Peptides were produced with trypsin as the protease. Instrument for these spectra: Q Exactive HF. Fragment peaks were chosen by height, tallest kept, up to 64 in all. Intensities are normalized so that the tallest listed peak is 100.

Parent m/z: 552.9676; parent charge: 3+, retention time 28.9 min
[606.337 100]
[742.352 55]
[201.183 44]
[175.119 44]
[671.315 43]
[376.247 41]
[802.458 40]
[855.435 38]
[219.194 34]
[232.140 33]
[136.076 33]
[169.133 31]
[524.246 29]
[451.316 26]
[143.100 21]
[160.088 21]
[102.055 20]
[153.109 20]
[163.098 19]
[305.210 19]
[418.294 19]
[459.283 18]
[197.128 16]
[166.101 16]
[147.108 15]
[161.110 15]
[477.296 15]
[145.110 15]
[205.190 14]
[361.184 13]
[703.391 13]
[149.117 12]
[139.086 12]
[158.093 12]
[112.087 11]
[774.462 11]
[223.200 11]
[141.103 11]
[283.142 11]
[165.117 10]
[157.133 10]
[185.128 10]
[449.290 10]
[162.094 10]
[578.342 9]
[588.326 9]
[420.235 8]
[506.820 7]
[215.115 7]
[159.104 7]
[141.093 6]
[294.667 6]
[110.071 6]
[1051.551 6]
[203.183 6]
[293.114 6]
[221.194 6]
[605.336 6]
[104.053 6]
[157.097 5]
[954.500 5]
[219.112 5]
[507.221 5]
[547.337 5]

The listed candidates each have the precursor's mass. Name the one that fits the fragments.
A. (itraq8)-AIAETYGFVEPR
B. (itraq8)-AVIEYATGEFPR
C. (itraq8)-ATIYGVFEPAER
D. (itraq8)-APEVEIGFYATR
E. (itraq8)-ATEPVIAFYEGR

Answer: E
Count of matched b and y ions: 2 for A, 2 for B, 3 for C, 2 for D and 14 for E.

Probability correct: 0.99
Ions assigned:
  175.119 y1 +R
  232.140 y2 +G
  361.184 y3 +E
  524.246 y4 +Y
  671.315 y5 +F
  742.352 y6 +A
  855.435 y7 +I
  954.500 y8 +V
  1051.551 y9 +P
  376.247 b1 +(itraq8)-A
  477.296 b2 +T
  606.337 b3 +E
  703.391 b4 +P
  802.458 b5 +V
  158.093 y1-17
  215.115 y2-17
  507.221 y4-17
  459.283 b2-18
  588.326 b3-18
  578.342 a3
  774.462 a5
  157.133 internal IA-28
  169.133 internal PV-28
  185.128 internal IA
  197.128 internal PV
  219.112 internal AF
  293.114 internal YE
  102.055 imm. E
  112.087 imm. R-17
  136.076 imm. Y
  305.210 cleaved tag